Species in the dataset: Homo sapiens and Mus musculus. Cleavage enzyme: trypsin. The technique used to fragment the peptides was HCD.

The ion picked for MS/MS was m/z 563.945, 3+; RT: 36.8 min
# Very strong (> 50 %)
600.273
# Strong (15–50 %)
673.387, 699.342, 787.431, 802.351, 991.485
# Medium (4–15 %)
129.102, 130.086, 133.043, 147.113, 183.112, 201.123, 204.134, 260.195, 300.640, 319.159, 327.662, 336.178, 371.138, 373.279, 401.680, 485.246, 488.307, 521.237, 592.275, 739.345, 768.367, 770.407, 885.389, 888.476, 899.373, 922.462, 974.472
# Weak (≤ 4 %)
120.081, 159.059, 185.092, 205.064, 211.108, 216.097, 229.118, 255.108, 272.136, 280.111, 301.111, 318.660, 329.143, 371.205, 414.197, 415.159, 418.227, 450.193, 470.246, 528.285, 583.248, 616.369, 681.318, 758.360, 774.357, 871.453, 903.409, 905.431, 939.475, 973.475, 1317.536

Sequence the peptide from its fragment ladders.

Precursor record: m/z 563.945 | charge 3+ | neutral mass 1688.813 Da.

y ladder as read from the C-terminus, with water plus a proton (19.018) as the base:
y1 147.113: +128.095 = K
y2 260.195: +113.082 = L/I
y3 373.279: +113.084 = L/I
y4 488.307: +115.028 = D
y5 616.369: +128.062 = Q
y6 673.387: +57.018 = G
y7 787.431: +114.044 = N
y8 888.476: +101.045 = T
y9 991.485: +103.009 = C
Step from the final y ion to the whole peptide (MH+): 698.34 = a gap, not read here

The b series goes from the N-terminus, and its starting value is a proton (1.007):
b2 272.136: +271.129 = tentatively D + R, order unknown
b3 371.205: +99.069 = V
b4 485.246: +114.041 = N
b5 600.273: +115.027 = D
b6 699.342: +99.069 = V
b7 802.351: +103.009 = C
b 1317.536: +515.185 = a gap, not read here
From the last b ion to the whole peptide (MH+ - H2O): 354.27 = a gap, not read here

These steps get as far as [271.129]VNDVCTNGQDLLK, leaving the gaps open. Each L may be isoleucine.

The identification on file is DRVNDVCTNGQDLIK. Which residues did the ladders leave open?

Gap 271.129 -> DR (271.128)
Whole peptide: calculated 1688.815 Da, measured 1688.813.

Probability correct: 99%
Assigned peaks: 129.102 y1-H2O; 130.086 y1-NH3; 147.113 y1; 201.123 int DL-CO; 205.064 int CT; 216.097 int TN; 229.118 int DL; 255.108 b2-NH3; 260.195 y2; 272.136 b2; 300.640 b5++; 329.143 int VND; 371.205 b3; 373.279 y3; 401.680 b7++; 414.197 int GQDL; 415.159 int NGQD; 485.246 b4; 488.307 y4; 583.248 b5-NH3; 600.273 b5; 616.369 y5; 673.387 y6; 699.342 b6; 770.407 y7-NH3; 774.357 a7; 787.431 y7; 802.351 b7; 871.453 y8-NH3; 885.389 b8-H2O; 888.476 y8; 973.475 y9-H2O; 991.485 y9; 1317.536 b12